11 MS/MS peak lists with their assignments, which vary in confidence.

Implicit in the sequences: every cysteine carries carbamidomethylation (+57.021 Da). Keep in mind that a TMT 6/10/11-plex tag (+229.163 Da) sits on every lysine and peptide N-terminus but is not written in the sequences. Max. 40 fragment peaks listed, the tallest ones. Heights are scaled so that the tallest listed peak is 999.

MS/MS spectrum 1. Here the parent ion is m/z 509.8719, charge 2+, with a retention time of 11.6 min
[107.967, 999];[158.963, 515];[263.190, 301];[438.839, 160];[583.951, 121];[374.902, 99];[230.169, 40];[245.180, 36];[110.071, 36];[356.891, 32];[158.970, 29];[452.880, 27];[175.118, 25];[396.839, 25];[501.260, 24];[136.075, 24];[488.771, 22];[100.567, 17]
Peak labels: -
Putative peptide: unassigned

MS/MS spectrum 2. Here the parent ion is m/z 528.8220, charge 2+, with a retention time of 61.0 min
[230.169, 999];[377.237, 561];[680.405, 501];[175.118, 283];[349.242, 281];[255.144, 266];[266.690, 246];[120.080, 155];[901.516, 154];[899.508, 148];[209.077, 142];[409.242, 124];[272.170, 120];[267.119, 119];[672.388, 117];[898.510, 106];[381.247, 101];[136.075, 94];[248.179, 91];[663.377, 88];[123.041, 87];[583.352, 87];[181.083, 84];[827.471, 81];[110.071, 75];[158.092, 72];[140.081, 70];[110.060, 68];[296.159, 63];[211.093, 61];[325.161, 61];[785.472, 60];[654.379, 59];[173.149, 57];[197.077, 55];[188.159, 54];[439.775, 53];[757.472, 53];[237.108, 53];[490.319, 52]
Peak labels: [(175.118, "y1"), (272.170, "y2"), (583.352, "y5"), (680.405, "y6"), (377.237, "b1"), (672.388, "b4"), (785.472, "b5"), (158.092, "y1-NH3"), (255.144, "y2-NH3"), (663.377, "y6-NH3"), (654.379, "b4-H2O"), (349.242, "a1"), (757.472, "a5"), (296.159, "PPT internal"), (409.242, "PPTL internal"), (120.080, "imm(F)"), (230.169, "intact tag")]
Putative peptide: FPPTLPR
Reliability: medium, 80%

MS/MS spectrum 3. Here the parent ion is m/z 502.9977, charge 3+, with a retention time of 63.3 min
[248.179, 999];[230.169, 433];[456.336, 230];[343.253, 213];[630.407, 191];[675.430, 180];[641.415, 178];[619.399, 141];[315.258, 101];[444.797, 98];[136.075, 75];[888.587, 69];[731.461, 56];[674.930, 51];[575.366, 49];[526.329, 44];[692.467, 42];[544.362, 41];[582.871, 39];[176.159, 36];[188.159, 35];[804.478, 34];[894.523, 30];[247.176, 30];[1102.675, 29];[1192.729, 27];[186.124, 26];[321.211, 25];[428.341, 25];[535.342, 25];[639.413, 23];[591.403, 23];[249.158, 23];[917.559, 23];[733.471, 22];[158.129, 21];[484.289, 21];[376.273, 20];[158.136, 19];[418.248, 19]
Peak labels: -
Putative peptide: no peptide assigned

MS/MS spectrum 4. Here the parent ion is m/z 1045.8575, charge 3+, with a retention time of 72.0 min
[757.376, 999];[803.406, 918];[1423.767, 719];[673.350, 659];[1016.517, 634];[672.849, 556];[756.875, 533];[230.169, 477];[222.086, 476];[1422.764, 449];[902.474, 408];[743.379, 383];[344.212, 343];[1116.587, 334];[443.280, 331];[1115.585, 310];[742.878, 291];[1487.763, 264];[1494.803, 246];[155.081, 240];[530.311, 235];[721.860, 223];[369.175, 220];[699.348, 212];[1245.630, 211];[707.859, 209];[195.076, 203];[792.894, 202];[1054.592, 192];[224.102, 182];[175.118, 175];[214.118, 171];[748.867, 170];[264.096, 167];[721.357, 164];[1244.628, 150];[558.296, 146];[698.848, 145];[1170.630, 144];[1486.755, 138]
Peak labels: -
Putative peptide: no peptide assigned

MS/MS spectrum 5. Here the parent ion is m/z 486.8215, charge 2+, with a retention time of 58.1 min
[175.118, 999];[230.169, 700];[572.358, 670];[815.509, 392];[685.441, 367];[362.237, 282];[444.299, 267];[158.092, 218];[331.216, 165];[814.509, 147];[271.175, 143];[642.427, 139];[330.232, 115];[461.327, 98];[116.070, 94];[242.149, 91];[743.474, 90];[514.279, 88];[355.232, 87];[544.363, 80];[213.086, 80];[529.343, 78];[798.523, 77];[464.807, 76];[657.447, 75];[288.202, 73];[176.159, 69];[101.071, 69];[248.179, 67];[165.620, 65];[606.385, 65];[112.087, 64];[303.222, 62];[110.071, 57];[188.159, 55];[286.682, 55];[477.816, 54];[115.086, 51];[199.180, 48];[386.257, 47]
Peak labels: [(175.118, "y1"), (288.202, "y2"), (529.343, "y5"), (642.427, "y6"), (331.216, "b1"), (444.299, "b2"), (685.441, "b5"), (798.523, "b6"), (158.092, "y1-NH3"), (271.175, "y2-NH3"), (303.222, "a1"), (657.447, "a5"), (477.816, "precursor-H2O 2+"), (242.149, "LAG internal"), (355.232, "LLAG internal"), (112.087, "imm(R-NH3)"), (230.169, "intact tag")]
Putative peptide: TLLAGIR
Reliability: very low, 15%
Alternatives: TAGLIIR - very low, 15%
More than one sequence is compatible with the scan.

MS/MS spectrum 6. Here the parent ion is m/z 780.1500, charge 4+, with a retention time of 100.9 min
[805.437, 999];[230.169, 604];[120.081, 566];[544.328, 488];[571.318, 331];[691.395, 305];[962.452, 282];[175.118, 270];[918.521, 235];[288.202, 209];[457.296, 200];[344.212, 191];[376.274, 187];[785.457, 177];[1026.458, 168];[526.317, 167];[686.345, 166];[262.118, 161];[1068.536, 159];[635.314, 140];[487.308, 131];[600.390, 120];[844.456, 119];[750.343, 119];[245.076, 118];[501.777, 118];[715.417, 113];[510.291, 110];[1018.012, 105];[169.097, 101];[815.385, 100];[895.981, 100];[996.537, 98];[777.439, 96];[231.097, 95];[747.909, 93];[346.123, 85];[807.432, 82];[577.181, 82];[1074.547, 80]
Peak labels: -
Putative peptide: none found

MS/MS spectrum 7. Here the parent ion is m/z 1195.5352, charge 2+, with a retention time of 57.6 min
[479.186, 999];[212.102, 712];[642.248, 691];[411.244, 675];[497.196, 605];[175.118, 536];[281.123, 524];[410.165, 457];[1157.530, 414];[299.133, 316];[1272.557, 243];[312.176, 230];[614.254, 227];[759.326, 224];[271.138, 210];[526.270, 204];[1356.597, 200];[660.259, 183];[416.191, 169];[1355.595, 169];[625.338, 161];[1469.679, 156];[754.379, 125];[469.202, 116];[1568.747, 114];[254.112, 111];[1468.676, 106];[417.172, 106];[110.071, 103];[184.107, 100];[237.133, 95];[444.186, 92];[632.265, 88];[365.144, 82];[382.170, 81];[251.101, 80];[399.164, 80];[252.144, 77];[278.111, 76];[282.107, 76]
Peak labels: -
Putative peptide: no reliable match

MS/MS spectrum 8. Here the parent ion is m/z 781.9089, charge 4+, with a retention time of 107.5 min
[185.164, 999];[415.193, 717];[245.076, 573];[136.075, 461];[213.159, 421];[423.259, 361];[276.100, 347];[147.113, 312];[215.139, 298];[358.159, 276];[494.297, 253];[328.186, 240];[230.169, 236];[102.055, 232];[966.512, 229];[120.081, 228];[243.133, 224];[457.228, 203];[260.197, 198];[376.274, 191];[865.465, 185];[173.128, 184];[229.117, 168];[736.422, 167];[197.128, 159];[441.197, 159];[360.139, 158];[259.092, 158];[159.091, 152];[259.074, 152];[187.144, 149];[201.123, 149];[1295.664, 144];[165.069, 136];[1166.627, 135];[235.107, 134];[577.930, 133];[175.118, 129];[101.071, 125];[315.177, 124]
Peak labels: -
Putative peptide: unknown

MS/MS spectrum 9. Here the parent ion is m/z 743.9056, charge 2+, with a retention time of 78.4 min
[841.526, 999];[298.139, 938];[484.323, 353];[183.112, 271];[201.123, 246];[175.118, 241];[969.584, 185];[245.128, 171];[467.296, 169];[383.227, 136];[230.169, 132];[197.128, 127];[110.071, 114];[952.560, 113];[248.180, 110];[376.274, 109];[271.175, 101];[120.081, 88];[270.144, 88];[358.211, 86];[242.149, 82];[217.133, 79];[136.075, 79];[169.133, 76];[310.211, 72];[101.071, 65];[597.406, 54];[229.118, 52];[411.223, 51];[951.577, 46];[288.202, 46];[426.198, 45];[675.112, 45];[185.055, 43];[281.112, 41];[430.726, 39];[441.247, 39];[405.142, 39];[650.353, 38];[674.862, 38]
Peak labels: -
Putative peptide: unidentified

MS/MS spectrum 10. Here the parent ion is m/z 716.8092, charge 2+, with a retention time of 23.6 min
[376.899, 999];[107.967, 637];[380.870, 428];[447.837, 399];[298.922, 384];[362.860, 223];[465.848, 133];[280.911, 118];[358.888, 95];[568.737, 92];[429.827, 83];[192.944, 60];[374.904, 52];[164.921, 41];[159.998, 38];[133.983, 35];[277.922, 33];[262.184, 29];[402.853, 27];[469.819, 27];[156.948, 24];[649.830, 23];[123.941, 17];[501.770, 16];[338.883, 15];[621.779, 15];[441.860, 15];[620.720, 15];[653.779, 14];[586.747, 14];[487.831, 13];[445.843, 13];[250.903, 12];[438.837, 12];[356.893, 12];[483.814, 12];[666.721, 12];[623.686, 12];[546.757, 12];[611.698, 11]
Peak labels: -
Putative peptide: no peptide assigned

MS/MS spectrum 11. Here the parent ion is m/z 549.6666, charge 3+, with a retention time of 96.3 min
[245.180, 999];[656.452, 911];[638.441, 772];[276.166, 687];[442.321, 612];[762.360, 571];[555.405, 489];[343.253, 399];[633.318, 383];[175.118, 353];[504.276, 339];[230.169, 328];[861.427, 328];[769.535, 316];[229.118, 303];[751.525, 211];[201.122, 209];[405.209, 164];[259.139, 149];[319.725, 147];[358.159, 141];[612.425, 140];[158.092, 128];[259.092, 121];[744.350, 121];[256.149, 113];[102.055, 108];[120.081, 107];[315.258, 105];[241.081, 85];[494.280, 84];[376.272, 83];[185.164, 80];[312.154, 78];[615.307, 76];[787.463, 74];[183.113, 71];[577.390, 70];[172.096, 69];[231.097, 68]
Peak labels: -
Putative peptide: unassigned

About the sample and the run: organism=Mus musculus. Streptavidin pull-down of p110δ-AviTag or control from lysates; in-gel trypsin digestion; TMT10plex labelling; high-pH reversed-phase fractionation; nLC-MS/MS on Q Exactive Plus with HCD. Sample conditions: material: CD4+ T cell blasts; extract: streptavidin affinity purification; mixed: p110δ-AviTag vs control pull-down, unstimulated vs TCR-stimulated. enzyme=trypsin. Fragmentation was carried out by HCD, with Q Exactive Plus as the instrument.